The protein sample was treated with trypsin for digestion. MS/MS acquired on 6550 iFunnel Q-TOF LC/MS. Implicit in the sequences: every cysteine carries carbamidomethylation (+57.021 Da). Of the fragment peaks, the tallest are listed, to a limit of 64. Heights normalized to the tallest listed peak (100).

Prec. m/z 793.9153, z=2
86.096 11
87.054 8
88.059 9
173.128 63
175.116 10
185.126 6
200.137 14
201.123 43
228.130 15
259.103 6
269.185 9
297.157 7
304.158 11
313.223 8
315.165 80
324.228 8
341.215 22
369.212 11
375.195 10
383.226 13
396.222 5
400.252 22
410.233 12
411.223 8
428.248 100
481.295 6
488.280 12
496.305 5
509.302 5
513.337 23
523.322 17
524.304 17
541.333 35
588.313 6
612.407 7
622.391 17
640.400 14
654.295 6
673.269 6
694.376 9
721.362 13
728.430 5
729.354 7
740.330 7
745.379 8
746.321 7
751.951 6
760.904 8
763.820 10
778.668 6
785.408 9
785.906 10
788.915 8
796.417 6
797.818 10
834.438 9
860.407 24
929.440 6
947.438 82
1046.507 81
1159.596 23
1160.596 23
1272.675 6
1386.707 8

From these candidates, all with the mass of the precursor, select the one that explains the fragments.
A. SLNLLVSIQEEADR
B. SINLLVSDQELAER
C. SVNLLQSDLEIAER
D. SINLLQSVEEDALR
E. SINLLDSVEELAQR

It is B, SINLLVSDQELAER. b and y ion matches: 12 for A, 16 for B, 4 for C, 9 for D and 10 for E.

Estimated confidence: 99%
What each peak is:
| m/z | ion |
|---|---|
| 86.10 | imm L/I |
| 87.05 | imm N |
| 173.13 | a2 |
| 175.12 | y1 |
| 185.13 | internal LA |
| 201.12 | b2 |
| 297.16 | b3-H2O |
| 304.16 | y2 |
| 315.17 | b3 |
| 341.22 | internal INL |
| 375.20 | y3 |
| 400.25 | a4 |
| 411.22 | b4-NH3 |
| 428.25 | b4 |
| 488.28 | y4 |
| 513.34 | a5 |
| 523.32 | b5-H2O |
| 524.30 | b5-NH3 |
| 541.33 | b5 |
| 612.41 | a6 |
| 622.39 | b6-H2O |
| 640.40 | b6 |
| 745.38 | y6 |
| 785.41 | precursor-NH3++ |
| 785.91 | precursor-NH3++ iso1 |
| 860.41 | y7 |
| 947.44 | y8 |
| 1046.51 | y9 |
| 1159.60 | y10 |
| 1160.60 | y10 iso1 |
| 1272.68 | y11 |
| 1386.71 | y12 |